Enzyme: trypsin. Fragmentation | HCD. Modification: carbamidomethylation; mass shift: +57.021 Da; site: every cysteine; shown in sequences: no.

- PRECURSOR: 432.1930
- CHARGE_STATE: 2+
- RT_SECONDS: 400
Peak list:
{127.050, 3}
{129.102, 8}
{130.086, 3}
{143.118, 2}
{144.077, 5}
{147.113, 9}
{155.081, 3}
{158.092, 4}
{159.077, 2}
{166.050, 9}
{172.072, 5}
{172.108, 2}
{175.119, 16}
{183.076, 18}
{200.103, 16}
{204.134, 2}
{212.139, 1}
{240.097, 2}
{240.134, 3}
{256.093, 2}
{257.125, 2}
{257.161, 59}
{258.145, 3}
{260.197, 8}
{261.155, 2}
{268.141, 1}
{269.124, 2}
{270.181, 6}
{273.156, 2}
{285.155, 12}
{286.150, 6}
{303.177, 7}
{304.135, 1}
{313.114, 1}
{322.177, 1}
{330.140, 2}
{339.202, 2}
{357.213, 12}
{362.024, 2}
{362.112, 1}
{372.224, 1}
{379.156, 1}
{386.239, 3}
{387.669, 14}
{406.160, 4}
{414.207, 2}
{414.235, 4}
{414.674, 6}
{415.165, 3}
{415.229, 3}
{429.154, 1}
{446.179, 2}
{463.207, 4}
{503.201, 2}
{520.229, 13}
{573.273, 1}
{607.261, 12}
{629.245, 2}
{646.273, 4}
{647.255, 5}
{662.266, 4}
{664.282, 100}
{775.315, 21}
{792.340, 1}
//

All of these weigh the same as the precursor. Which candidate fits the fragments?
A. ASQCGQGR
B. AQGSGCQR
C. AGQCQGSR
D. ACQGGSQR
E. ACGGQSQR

The peptide is AQGSGCQR (B). Matched b and y ions stand at 3 for A, 10 for B, 5 for C, 3 for D and 3 for E.

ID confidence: 99%
Assigned peaks: {"158.092": "y1-NH3", "172.108": "a2", "175.119": "y1", "183.076": "b2-NH3", "200.103": "b2", "240.097": "b3-NH3", "257.125": "b3", "286.150": "y2-NH3", "303.177": "y2", "304.135": "y5 2+", "330.140": "QGSG internal", "362.112": "GSGC internal", "387.669": "y7-H2O 2+", "446.179": "y3-NH3", "463.207": "y3", "503.201": "y4-NH3", "520.229": "y4", "607.261": "y5", "646.273": "y6-H2O", "647.255": "y6-NH3", "664.282": "y6", "775.315": "y7-NH3", "792.340": "y7"}